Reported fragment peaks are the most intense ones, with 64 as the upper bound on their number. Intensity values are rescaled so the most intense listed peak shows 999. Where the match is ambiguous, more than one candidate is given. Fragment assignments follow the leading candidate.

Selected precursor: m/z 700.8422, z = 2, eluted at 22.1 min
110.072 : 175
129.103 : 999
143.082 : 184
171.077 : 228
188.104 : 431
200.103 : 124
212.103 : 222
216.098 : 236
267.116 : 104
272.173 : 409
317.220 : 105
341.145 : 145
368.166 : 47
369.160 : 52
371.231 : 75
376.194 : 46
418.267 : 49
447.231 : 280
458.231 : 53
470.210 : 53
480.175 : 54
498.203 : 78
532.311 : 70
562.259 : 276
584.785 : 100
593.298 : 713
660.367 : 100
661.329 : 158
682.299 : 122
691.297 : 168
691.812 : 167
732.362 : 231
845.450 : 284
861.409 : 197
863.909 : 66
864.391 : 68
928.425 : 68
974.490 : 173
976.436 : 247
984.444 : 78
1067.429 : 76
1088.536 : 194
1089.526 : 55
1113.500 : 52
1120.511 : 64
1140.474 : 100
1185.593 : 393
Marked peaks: y3 +GLK = 317.220, y4 +T = 418.267, y5 +N = 532.311, y6 +Q = 660.367, y8 +GQ = 845.450, y9 +E = 974.490, y10 +N = 1088.536, y11 +P = 1185.593, y11++ = 593.298, b2 +NT = 216.098, y1-H2O = 129.103, y11-NH3++ = 584.785, a2 = 188.104, int. PNE = 341.145
Leading candidate: NTPNEGQQNTGLK [99%]
Mass error: +0.5 ppm
Explained intensity: 48%
Backbone bonds with an ion: 8 of 12
Source protein: Erythrocyte membrane protein 3 (PF3D7_0201900, O96124)
Organism: Plasmodium falciparum
Measured neutral mass: 1399.670 Da
Residues whose order the peaks leave open: N1-T2, G6-Q7, G11-K13

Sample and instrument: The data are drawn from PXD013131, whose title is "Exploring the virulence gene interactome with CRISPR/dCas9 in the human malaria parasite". The sample originates from Plasmodium falciparum 3D7. Conditions of this sample: strain: 3D7. Protease for the digest: trypsin. Measured on Q Exactive HF-X (HCD).